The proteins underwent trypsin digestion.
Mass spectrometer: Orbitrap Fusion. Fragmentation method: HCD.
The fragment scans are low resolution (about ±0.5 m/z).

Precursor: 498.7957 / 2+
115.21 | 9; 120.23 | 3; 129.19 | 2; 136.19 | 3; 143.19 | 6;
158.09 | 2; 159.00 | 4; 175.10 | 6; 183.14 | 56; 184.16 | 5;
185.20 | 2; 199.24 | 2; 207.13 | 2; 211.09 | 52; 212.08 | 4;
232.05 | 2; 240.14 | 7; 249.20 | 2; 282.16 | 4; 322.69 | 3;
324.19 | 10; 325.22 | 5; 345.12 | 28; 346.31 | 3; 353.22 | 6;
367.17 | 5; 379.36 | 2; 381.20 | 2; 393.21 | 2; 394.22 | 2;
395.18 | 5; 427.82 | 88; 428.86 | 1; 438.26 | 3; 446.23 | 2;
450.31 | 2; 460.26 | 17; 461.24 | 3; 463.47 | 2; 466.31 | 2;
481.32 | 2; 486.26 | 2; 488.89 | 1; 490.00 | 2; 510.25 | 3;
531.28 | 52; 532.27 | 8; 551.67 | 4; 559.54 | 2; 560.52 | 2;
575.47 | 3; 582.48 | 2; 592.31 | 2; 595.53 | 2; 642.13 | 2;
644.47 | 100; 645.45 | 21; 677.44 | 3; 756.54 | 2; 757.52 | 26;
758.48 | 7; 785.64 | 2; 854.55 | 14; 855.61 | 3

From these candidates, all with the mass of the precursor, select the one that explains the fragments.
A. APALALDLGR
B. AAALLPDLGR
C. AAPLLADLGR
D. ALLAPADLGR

C; AAPLLADLGR.

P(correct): 99%
Fragment annotation: {"644.47": "y6", "427.82": "y8^2", "531.28": "y5", "345.12": "y3", "757.52": "y7", "645.45": "y6 13C", "460.26": "y4", "854.55": "y8", "115.21": "a2", "532.27": "y5 13C", "758.48": "y7 13C", "240.14": "b3", "143.19": "b2", "353.22": "b4", "175.10": "y1", "461.24": "y4 13C", "855.61": "y8 13C", "322.69": "y6^2", "463.47": "y9^2", "466.31": "b5"}